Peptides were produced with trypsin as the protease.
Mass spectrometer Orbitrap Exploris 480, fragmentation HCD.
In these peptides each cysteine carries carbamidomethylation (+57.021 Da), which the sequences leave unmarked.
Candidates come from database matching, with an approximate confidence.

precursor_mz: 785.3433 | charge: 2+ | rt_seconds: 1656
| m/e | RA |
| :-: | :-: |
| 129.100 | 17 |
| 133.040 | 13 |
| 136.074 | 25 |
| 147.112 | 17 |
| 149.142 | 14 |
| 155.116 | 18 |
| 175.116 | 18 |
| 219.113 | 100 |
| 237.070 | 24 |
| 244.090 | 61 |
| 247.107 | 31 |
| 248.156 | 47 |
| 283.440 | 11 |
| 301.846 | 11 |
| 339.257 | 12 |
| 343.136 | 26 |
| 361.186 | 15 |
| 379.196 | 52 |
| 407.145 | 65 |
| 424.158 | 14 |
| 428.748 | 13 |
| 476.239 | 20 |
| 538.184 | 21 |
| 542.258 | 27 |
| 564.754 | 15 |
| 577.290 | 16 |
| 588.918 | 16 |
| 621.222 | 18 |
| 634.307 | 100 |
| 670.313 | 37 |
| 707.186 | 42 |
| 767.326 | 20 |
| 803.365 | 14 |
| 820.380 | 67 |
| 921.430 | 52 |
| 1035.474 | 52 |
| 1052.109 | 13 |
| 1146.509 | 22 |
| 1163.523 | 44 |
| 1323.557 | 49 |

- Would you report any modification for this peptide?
  Yes, list oxidation on M1.

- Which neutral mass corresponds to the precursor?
  By the relation M = (m/z − 1.00728) × 2, M is 1568.672 Da.

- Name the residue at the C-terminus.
  Arginine, symbol R.

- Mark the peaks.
  - 175.116: y1+ +R
- 476.239: y4+ +EAT
- 577.290: y5+ +T
- 634.307: y6+ +G
- 820.380: y7+ +W
- 921.430: y8+ +T
- 1035.474: y9+ +N
- 1163.523: y10+ +Q
- 1323.557: y11+ +C
- 247.107: b2+ +M[Oxidation]V
- 803.365: y7-NH3+
- 1146.509: y10-NH3+
- 343.136: b3-CH4SO+
- 219.113: a2+
- 133.040: imm(C(cam))

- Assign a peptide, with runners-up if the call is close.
  M[Oxidation]VCQNTWGTEATR
Probability correct: 0.99

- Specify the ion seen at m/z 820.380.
  The peak at m/z 820.380 belongs to y7+, i.e. the last 7 residues (WGTEATR), charge 1+.

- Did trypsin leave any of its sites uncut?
  Zero missed sites.

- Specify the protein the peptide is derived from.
  Adagio protein 2 (ADO2, Q8W420), residues 241 to 253 (other genes whose proteins hold it: 3).

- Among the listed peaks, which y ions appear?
  y1, y4, y5, y6, y7, y8, y9, y10 and y11.